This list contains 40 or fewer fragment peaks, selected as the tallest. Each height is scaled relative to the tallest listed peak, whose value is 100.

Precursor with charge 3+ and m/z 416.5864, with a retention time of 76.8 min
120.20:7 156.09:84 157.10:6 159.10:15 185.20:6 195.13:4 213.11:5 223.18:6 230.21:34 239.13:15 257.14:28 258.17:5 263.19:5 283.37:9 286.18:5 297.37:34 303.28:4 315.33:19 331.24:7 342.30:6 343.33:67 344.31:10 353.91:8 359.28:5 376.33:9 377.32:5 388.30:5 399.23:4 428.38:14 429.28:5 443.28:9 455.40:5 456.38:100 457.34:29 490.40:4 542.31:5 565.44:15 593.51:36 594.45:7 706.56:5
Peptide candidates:
* (+229.16)-LLHLVWTH - high, 99%
PTMs: a TMT 6/10/11-plex tag on the N-terminus
Molecular formula: C58[13C]4H95N14[15N]O12
Calculated monoisotopic mass: 1246.7389 Da
Mass error: -1.2 ppm
Matched intensity: 75%
Backbone bonds with an ion: 7 of 7
Protein: Ubiquitin carboxyl-terminal hydrolase 22 (USP22, Q9UPT9)
Location: 244-251
Residues whose order the peaks leave open: none
Interpreted peaks: b2 (456.38); y1 (156.09); b1 (343.33); b3 (593.51); b3++ (297.37); b2 isotope (457.34); y2 (257.14); a1 (315.33); a3 (565.44); Imm-W (159.10); y2-H2O (239.13); a2 (428.38); y3 (443.28); b4++ (353.91); b3 isotope (594.45); y4 (542.31); b4 (706.56)

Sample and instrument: organism=Homo sapiens. The proteins underwent trypsin digestion. The peptide ions were fragmented by HCD; the mass spectrometer was Orbitrap Fusion. Low-resolution MS/MS; allow 0.5 m/z on fragment masses.